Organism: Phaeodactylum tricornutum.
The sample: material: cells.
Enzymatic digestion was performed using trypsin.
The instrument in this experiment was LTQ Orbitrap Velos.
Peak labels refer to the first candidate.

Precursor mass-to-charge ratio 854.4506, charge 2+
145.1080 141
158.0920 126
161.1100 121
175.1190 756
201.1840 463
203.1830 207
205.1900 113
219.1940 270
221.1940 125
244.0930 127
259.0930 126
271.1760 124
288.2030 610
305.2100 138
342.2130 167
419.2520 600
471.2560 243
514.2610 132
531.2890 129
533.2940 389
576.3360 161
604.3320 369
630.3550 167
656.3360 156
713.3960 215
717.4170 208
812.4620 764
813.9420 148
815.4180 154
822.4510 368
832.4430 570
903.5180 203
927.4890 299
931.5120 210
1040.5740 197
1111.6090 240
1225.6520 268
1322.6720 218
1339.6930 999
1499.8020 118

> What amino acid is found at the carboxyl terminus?
R = arginine.

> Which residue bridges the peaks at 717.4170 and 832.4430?
Subtraction gives 115.0260, which matches the residue mass of aspartate (D) (115.0269).

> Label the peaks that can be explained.
812.4620 y7-CH4SO
175.1190 y1
288.2030 y2
419.2520 b1
832.4430 b5
533.2940 b2
604.3320 b3
822.4510 precursor-CH4SO²⁺
927.4890 y8-CH4SO
1225.6520 y11-CH4SO
1111.6090 y10-CH4SO
713.3960 y6-CH4SO
931.5120 b6
717.4170 b4
903.5180 a6
1040.5740 y9-CH4SO
630.3550 y5
576.3360 a3
815.4180 b5-NH3
305.2100 whole tag
514.2610 y4-NH3
531.2890 y4
244.0930 int NE
158.0920 y1-NH3
271.1760 y2-NH3

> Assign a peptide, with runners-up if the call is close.
[iTRAQ8plex]-NNALDVM[Oxidation]VNELR, 99%

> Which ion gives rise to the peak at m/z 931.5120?
Ion: b6. m/z: 931.5120. Corresponds to the first 6 residues (NNALDV), charge 1+.

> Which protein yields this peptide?
RPN1 N-terminal domain-containing protein (PTTT1_LOCUS24838, A0A8J9T446), residues 59 to 70.